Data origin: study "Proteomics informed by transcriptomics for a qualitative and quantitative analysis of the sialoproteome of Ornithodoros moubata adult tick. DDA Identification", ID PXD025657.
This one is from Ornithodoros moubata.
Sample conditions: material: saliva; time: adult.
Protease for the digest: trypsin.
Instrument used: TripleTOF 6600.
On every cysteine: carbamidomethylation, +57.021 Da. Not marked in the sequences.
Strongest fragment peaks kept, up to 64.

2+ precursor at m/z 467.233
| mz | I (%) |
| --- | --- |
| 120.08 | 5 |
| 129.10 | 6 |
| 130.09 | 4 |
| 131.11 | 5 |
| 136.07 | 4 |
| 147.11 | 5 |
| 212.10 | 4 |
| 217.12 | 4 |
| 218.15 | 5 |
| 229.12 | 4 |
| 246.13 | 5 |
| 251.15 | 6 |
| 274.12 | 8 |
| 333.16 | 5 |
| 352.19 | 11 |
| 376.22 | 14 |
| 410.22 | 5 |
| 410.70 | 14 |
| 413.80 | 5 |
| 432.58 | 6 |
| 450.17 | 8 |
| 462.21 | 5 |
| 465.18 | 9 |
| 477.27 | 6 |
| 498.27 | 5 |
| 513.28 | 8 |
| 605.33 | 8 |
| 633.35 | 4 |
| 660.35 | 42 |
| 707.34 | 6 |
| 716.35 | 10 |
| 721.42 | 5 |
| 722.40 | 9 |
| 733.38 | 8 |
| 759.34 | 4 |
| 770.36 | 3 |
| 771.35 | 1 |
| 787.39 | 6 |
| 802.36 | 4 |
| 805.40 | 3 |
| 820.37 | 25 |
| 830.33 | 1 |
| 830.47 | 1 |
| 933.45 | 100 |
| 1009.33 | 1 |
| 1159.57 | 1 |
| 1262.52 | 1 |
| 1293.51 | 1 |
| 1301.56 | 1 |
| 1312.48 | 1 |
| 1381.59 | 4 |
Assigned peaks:
| m/z | ion |
|---|---|
| 147.11 | y1 +K |
| 218.15 | y2 +A |
| 376.22 | y4 +GT |
| 513.28 | y5 +H |
| 660.35 | y6 +F |
| 820.37 | y7 +C |
| 410.70 | y7^2 |
| 274.12 | b2 +IC |
| 130.09 | y1-17 |
| 802.36 | y7-18 |
| 246.13 | a2 |
| 120.08 | F immonium |
Proposed peptide: ICFHGTAK (near certain, 99%)
Chemical formula: C41H64N12O11S | Matched intensity: 33% | Source protein: Vitellogenin-1 (A0A1Z5LIL2) | Observed mass: 932.451 Da